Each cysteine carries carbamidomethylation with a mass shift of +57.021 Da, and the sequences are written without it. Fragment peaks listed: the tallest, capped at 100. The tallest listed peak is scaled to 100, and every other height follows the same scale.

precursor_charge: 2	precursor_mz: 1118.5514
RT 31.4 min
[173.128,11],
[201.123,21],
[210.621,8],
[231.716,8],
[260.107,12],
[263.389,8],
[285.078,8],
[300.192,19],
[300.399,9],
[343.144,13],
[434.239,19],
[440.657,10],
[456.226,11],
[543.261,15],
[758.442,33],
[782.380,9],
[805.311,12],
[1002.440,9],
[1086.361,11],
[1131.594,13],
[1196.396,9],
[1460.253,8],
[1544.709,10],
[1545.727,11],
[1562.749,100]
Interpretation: SIVCTIPSSCTGTNPQSTVVK
Chance of being right: 90%
Modifications: only the fixed ones | Elemental formula: C92H158N26O34S2 | Monoisotopic mass: 2235.0875 Da | Bonds covered: 5 of 20 | Protein: Two component regulator three Y domain protein (Fjoh_0602, A5FMD2) | Position in protein: 1459-1479 | Measured neutral mass: 2235.088 Da | Order not fixed by the main ion series: S1-I2, C4-I6, P7-C10, T11-N14, P15-K21
What each peak is: a2 = 173.128, b2 = 201.123, internal VC = 260.107, b3 = 300.192, b5-18 = 543.261, y7 = 758.442, y11 = 1131.594, y15-17 = 1545.727, y15 = 1562.749

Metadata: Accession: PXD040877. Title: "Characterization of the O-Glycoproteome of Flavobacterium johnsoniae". The sample material stems from Flavobacterium johnsoniae UW101. Digestion of the proteins employed trypsin. Run on Orbitrap Fusion Lumos.